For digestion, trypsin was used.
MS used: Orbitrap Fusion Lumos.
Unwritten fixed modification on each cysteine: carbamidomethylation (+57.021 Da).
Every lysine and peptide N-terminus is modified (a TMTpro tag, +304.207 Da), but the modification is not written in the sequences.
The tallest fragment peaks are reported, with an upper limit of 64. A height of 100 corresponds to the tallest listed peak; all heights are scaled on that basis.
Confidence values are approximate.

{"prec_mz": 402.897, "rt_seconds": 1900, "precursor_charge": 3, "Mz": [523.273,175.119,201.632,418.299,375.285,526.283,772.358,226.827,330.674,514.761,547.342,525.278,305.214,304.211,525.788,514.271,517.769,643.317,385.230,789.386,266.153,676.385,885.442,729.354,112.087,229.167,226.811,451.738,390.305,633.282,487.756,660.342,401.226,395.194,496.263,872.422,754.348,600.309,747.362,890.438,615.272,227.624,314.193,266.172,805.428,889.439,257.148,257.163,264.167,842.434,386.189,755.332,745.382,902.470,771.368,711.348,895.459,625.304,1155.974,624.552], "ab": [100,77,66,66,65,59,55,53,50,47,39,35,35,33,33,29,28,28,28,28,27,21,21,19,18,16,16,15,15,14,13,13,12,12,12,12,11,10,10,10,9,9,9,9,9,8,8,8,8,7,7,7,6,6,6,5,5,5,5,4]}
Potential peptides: {"LEEEARR": "99%"}
PTMs: only the fixed ones; Molecular formula: C44[13C]7H88N14[15N]2O17; Matched intensity: 46%; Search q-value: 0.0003; Observed mass: 1205.669 Da
Marked peaks: 112.087 = imm(R-NH3), 175.119 = y1, 201.632 = y3 2+, 257.148 = y4-H2O 2+, 266.153 = y4 2+, 305.214 = tag ion, 314.193 = y2-NH3, 330.674 = y5 2+, 385.230 = y3-NH3, 386.189 = y6-H2O 2+, 390.305 = a1, 395.194 = y6 2+, 418.299 = b1, 514.271 = y4-NH3, 547.342 = b2, 643.317 = y5-NH3, 660.342 = y5, 676.385 = b3, 771.368 = y6-H2O, 772.358 = y6-NH3, 789.386 = y6, 805.428 = b4